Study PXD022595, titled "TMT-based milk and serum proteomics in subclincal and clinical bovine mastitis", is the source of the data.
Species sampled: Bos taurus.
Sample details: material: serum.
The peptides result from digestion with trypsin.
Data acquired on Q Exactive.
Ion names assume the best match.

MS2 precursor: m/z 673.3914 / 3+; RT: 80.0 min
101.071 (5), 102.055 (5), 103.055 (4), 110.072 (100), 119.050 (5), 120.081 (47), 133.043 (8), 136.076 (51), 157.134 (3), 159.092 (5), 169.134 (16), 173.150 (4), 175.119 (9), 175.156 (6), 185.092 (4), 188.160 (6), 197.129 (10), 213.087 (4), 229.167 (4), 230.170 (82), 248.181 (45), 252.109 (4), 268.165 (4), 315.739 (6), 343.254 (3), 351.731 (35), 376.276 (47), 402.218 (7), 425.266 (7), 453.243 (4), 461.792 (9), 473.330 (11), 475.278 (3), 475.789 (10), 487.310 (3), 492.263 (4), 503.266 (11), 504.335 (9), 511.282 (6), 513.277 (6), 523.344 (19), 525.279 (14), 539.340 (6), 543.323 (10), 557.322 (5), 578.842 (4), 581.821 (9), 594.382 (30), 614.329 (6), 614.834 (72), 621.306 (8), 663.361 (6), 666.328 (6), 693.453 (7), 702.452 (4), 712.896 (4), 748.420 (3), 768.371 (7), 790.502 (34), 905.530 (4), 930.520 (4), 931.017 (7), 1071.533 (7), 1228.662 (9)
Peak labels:
376.28 y1
523.34 y2
594.38 y3
693.45 y4
790.50 y5
905.53 y6
702.45 b2
351.73 b2 2+
425.27 b3 2+
475.79 b4 2+
557.32 b5 2+
1228.66 b6
614.83 b6 2+
663.36 b7 2+
712.90 b8 2+
748.42 b9 2+
169.13 int. PV-CO
185.09 int. DP-CO
197.13 int. PV
213.09 int. DP
268.17 int. PVA
120.08 Imm-F
136.08 Imm-Y
230.17 whole tag
Match: [TMT6plex]-K[TMT6plex]DFTYDPVAFK[TMT6plex]
Reliability: 99%
Close rivals: -
Theoretical neutral mass: 2017.1493 Da | Error: +1.5 ppm | Explained intensity: 57% | Bonds covered: 9 of 10 | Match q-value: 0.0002 | Protein: Maltase-glucoamylase (MGAM, A0ABI0NWJ5) | Protein positions: 393-403 | Observed mass: 2017.152 Da